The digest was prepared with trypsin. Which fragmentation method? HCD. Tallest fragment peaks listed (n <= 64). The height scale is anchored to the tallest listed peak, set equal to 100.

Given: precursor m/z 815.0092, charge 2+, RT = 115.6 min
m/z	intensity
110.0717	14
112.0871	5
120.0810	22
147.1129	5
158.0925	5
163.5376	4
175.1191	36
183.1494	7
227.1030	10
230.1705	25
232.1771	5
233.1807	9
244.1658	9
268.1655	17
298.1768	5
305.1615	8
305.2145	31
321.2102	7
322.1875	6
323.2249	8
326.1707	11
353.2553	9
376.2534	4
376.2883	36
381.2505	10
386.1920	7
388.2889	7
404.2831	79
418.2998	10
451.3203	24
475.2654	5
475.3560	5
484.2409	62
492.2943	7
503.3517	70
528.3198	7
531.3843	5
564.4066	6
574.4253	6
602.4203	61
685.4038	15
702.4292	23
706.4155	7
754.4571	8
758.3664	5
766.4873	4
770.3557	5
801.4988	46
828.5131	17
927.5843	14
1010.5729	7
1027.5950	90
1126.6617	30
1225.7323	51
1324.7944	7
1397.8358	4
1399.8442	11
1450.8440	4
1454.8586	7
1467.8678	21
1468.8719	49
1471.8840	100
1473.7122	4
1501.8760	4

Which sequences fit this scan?
(tmtpro)-VVVPEVPLGIFR [very strong, 99%]

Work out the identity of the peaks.
175.1191 [y1]; 322.1875 [y2]; 492.2943 [y4]; 702.4292 [y6]; 801.4988 [y7]; 1027.5950 [y9]; 1126.6617 [y10]; 1225.7323 [y11]; 404.2831 [b1]; 503.3517 [b2]; 602.4203 [b3]; 828.5131 [b5]; 927.5843 [b6]; 158.0925 [y1-NH3]; 305.1615 [y2-NH3]; 475.2654 [y4-NH3]; 685.4038 [y6-NH3]; 1010.5729 [y9-NH3]; 376.2883 [a1]; 475.3560 [a2]; 574.4253 [a3]; 227.1030 [int. PE]; 268.1655 [int. PLG]; 326.1707 [int. VPE]; 381.2505 [int. PLGI]; 528.3198 [int. PLGIF]; 112.0871 [immonium R-NH3]; 120.0810 [immonium F]; 305.2145 [tag ion]

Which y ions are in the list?
y1, y2, y4, y6, y7, y9, y10 and y11.

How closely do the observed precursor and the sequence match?
From the calculated m/z, 815.0066, an error of +3.2 ppm follows.